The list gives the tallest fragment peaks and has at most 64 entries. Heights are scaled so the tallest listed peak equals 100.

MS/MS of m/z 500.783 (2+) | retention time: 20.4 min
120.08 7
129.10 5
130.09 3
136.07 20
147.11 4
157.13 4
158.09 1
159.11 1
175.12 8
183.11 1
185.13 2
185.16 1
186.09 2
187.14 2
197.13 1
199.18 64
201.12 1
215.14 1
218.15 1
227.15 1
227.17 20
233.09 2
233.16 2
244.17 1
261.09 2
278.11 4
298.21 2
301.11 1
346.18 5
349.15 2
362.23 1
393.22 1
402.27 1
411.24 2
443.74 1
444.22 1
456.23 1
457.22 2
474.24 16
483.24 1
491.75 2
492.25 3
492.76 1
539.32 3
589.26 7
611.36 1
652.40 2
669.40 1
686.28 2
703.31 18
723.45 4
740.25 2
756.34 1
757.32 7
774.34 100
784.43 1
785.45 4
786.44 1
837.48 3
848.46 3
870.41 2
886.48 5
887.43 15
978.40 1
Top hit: YNALHIAAK, good, 90%
PTMs: none
Formula: C46H73N13O12
Theoretical neutral mass: 999.5502 Da
Share of listed intensity explained: 14%
Backbone bonds with an ion: 7 of 8
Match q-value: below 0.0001
Protein: Ankyrin repeat and LEM domain-containing protein 2 homolog (lem-4, H2KZB2)
Location: 163-171
Organism: Caenorhabditis elegans
Neutral mass: 999.551 Da
Stretches of unproven order: I6-A7
Assigned peaks: 147.11 [y(1)], 218.15 [y(2)], 402.27 [y(4)], 539.32 [y(5)], 652.40 [y(6)], 723.45 [y(7)], 362.23 [y(7)^2], 837.48 [y(8)], 278.11 [b(2)], 349.15 [b(3)], 129.10 [y(1)-18], 130.09 [y(1)-17], 201.12 [y(2)-17], 261.09 [b(2)-17], 444.22 [b(4)-18], 136.07 [immonium Y]

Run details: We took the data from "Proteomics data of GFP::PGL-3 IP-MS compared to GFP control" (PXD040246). Organism(s): Caenorhabditis elegans. Protease used: trypsin. Note that the data were acquired on Orbitrap Exploris 480 with HCD fragmentation.